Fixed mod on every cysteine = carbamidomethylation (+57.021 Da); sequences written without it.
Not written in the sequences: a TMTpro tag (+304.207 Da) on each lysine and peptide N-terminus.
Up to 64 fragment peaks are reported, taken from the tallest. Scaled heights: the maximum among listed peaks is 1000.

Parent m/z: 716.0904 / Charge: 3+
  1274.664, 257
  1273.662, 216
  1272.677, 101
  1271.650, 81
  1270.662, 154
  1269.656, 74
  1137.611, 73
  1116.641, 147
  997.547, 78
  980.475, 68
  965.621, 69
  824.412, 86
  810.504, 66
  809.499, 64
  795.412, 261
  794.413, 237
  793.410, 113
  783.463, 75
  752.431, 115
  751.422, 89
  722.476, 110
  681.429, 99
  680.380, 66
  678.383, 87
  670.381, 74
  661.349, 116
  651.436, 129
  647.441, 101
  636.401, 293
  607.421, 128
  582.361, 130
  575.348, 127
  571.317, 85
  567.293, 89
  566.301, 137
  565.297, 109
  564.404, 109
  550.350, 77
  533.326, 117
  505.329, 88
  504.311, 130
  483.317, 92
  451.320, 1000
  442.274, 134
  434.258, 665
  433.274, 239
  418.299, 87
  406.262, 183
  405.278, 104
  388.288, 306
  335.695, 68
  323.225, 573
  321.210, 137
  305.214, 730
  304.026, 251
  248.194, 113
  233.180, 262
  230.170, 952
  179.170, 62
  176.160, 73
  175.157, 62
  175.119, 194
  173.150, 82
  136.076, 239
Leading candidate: HEVLLISAEQDKR
How sure: good, 90%
Other contenders: none in contention
PTMs: only the fixed ones
Chemical formula: C82[13C]14H162N22[15N]4O28
Precursor error: +4.2 ppm
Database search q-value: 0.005
From protein: Vigilin (Hdlbp, Q9Z1A6)
Species: Rattus norvegicus
Residues whose order the peaks leave open: S7-D11
Fragment assignments: {"tag ion": 305.214, "y1": 175.119, "b1": 442.274, "y2": 607.421, "b8-H2O²⁺": 575.348, "b6²⁺": 505.329, "b2": 571.317, "b4": 783.463, "b3": 670.381, "y7": 1137.611, "b3²⁺": 335.695}

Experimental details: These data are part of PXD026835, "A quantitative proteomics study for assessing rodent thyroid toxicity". Taxonomy: Rattus norvegicus. Conditions of this sample: strain: Wistar (RjHan:WI), male; material: liver; fraction: 1. The enzyme used for digestion was trypsin. Fragmentation: HCD; instrument: Q Exactive HF.